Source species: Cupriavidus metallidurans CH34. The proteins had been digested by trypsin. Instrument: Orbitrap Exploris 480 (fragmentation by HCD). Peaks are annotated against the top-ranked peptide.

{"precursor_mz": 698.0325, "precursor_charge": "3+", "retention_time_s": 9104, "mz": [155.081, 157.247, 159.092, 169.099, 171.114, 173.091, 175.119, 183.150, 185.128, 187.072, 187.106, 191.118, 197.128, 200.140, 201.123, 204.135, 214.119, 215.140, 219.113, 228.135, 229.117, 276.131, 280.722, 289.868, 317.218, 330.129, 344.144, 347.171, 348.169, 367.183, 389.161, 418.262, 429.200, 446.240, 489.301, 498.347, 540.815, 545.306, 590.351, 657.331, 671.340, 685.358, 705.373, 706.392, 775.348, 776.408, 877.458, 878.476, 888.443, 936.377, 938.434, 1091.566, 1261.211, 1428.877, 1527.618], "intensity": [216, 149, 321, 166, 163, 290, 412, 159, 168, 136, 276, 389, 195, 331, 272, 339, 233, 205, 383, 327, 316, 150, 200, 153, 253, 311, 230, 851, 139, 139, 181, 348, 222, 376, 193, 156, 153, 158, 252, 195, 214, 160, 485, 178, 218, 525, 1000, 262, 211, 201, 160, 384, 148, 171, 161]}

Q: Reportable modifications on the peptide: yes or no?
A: None to report.

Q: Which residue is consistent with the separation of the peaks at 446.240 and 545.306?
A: The interval measures 99.066 and matches valine (V), residue mass 99.068.

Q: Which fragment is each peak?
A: y2 +GK at 204.14, y3 +L at 317.22, y4 +T at 418.26, y5 +A at 489.30, y6 +T at 590.35, y7 +D at 705.37, y8 +A at 776.41, y9 +T at 877.46, y11 +DV at 1091.57, b2 +AF at 219.11, b3 +Q at 347.17, b4 +V at 446.24, b5 +V at 545.31, b7 +DD at 775.35, b8 +I at 888.44, y2-NH3 at 187.11, y4-NH3(2+) at 201.12, a2 at 191.12, int(TA-H2O) at 155.08, int(LG) at 171.11, int(TA) at 173.09, int(AD) at 187.07, int(TL-H2O) at 197.13, int(QV-CO) at 200.14, int(TL) at 215.14, int(QV) at 228.14, int(DI) at 229.12, int(FQ) at 276.13, int(VDD) at 330.13, int(DDI) at 344.14, int(VVDD) at 429.20

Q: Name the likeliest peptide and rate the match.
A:
1. AFQVVDDILDVTADTATLGK | 99%

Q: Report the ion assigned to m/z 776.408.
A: m/z: 776.408 | Ion: y8 | Description: the last 8 residues (ADTATLGK), charge 1+

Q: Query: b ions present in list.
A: b2, b3, b4, b5, b7 and b8.